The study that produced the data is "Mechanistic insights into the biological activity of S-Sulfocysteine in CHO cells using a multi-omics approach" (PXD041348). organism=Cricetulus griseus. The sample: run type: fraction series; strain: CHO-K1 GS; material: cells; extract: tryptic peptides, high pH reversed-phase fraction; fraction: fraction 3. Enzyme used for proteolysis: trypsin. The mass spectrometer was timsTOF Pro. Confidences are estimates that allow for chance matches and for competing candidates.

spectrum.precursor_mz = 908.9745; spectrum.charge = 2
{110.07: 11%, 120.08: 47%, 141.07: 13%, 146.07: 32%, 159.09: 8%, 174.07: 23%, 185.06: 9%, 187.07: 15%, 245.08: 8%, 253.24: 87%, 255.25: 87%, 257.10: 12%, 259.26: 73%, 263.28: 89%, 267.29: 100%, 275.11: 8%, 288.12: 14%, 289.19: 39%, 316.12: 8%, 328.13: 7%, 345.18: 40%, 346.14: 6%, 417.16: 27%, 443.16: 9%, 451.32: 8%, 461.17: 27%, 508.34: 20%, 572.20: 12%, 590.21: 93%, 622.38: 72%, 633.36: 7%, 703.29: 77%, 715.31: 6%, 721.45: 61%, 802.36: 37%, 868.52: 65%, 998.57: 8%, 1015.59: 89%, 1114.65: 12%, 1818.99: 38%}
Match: [Acetyl]-MTADELVFFVNGK[TMTpro] (prob. 99%)
PTMs: acetylation on the N-terminus and a TMTpro tag on K13 | Elemental formula: C77[13C]7H130N16[15N]2O24S | Precursor error: -3.1 ppm | Explained intensity: 51% | Cleavages seen: 11 of 12 | Source protein: Xanthine dehydrogenase/oxidase (H671_7g18408, A0A061I342) | Residues: 1-13 | Species: Cricetulus griseus | Measured neutral mass: 1815.934 Da | Residues whose order the peaks leave open: M1-T2
Annotated peaks: 451.32 [y_1] | 508.34 [y_2] | 622.38 [y_3] | 721.45 [y_4] | 868.52 [y_5] | 1015.59 [y_6] | 1114.65 [y_7] | 275.11 [b_2] | 346.14 [b_3] | 461.17 [b_4] | 590.21 [b_5] | 703.29 [b_6] | 802.36 [b_7] | 998.57 [y_6-NH3] | 257.10 [b_2-H2O] | 328.13 [b_3-H2O] | 443.16 [b_4-H2O] | 572.20 [b_5-H2O] | 288.12 [internal TAD] | 417.16 [internal TADE] | 120.08 [F immonium]